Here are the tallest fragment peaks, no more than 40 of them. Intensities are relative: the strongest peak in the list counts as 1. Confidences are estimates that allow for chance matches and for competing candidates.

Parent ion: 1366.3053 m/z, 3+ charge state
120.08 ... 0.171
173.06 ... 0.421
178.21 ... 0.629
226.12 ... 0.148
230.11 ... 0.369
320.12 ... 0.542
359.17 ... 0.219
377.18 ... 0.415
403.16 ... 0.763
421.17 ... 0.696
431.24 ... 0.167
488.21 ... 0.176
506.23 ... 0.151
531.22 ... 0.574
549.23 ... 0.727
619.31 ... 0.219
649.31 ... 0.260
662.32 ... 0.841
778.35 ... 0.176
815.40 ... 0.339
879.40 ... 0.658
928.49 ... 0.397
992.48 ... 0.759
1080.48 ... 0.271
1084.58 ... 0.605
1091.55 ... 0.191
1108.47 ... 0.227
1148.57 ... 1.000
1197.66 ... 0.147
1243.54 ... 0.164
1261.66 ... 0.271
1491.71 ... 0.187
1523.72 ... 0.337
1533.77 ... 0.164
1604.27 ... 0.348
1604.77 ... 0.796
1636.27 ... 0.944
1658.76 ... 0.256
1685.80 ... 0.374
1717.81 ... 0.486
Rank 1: unassigned

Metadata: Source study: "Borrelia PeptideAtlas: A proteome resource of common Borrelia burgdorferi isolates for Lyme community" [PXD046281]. Derived from Borreliella burgdorferi. The sample: run type: fraction series; strain: B31-5A4; extract: total proteome, high pH reversed-phase fractionation; fraction: fraction 8.